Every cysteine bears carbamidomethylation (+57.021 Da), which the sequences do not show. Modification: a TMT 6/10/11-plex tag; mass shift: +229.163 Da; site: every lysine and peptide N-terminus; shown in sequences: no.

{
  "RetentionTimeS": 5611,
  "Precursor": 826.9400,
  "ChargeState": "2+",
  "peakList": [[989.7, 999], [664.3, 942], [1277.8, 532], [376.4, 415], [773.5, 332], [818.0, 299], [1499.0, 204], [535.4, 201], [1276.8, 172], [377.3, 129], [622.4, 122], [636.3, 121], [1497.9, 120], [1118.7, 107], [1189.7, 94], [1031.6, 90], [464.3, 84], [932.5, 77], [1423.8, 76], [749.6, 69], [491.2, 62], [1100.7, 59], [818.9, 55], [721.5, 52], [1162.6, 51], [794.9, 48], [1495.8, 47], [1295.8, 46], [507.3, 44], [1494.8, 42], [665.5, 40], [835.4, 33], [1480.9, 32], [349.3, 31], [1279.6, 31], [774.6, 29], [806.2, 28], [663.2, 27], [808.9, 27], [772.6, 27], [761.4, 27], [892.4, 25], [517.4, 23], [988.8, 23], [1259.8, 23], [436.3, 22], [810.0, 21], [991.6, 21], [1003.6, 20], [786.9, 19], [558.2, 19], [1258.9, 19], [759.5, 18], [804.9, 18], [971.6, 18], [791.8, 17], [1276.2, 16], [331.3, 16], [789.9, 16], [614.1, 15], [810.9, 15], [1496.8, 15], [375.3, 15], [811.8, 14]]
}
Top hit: FSAEPGNVMN(+0.98)K
Confidence: confident
PTMs: deamidation on N10 | Chemical formula: C67[13C]8H119N15[15N]2O22S | Bonds covered: 10 of 10 | Order taken from the database: none
Ion assignments: 989.7: y7 | 664.3: b4 | 1277.8: b10 | 376.4: y1 | 818.0: prec-H2O^2+ | 535.4: b3 | 1276.8: y10 | 377.3: b1 | 622.4: y3 | 636.3: a4 | 1118.7: y8 | 1189.7: y9 | 1031.6: b8 | 464.3: b2 | 932.5: b7 | 491.2: y2 | 1100.7: y8-H2O | 721.5: y4 | 1162.6: b9 | 507.3: a3 | 665.5: b4 isotope | 835.4: y5 | 349.3: a1 | 761.4: b5 | 892.4: y6 | 517.4: b3-H2O | 436.3: a2

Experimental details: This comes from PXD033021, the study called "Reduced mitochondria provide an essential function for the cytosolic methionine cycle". The biological material was derived from Paratrimastix pyriformis. Experimental condition: material: cells; tmt channels: differential centrifugation subcellular fractions (LOPIT). Protease used: trypsin. Setup: Orbitrap Fusion, CID. Fragment tolerance: 0.5 m/z.